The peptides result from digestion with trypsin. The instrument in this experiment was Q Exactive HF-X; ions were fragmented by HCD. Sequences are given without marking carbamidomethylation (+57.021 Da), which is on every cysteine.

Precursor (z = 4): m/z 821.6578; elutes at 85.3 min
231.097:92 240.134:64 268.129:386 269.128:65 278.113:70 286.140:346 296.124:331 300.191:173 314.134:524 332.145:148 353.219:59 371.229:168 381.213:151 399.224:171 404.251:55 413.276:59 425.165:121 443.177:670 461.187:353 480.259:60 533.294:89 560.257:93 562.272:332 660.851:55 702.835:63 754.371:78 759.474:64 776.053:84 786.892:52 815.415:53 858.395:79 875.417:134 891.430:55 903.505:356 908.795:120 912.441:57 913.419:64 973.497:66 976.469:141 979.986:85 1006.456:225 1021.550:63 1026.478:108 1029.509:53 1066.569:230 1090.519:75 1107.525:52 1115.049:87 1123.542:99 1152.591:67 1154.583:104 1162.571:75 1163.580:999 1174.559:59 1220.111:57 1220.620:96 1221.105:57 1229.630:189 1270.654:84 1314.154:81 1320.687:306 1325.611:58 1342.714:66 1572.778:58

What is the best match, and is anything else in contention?
  (+42.01)-STTEVPSTLPGNVSLADHDPAMFDLIEKEK	secure, 99%

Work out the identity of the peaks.
404.251: y3 +KEK | 533.294: y4 +E | 759.474: y6 +LI | 1021.550: y8 +FD | 1152.591: y9 +M | 1320.687: y11 +PA | 660.851: y11 2+ | 1572.778: y13 +HD | 786.892: y13 2+ | 979.986: y17 2+ | 1029.509: y18 2+ +V | 1115.049: y20 2+ +GN | 1163.580: y21 2+ +P | 776.053: y21 3+ | 1220.111: y22 2+ +L | 1270.654: y23 2+ +T | 1314.154: y24 2+ +S | 908.795: y25 3+ +P | 231.097: b2 +(+42.01)-ST | 332.145: b3 +T | 461.187: b4 +E | 560.257: b5 +V | 371.229: y6-H2O 2+ | 1154.583: y21-H2O 2+ | 314.134: b3-H2O | 443.177: b4-H2O | 268.129: int. PST-H2O | 286.140: int. PST | 300.191: int. VSL | 399.224: int. PSTL | 1220.620: y22 2+ 13C

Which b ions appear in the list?
b2, b3, b4 and b5.

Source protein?
Serine hydroxymethyltransferase (SHMT2, D8LFD6), residues 2 to 31.